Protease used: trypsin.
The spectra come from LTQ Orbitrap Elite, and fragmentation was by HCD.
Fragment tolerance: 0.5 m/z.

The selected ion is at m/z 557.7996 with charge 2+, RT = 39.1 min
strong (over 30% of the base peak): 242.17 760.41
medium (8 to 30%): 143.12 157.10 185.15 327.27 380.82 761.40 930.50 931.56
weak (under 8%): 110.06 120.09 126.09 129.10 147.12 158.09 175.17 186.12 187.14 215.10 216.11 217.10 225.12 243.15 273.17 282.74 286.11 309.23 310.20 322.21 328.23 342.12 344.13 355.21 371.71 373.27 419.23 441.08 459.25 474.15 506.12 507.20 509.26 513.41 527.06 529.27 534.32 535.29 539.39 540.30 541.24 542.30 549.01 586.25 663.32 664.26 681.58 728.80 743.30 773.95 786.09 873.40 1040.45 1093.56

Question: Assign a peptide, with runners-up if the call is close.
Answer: AIGIPEDMLR, probability 0.99

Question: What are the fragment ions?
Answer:
175.17: y1
419.23: y3
534.32: y4
663.32: y5
760.41: y6
380.82: y6++
930.50: y8
185.15: b2
242.17: b3
355.21: b4
327.27: a4
157.10: y1-H2O or a2
535.29: y4 M+1
664.26: y5 M+1
761.40: y6 M+1
931.56: y8 M+1

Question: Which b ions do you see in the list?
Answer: b2, b3 and b4.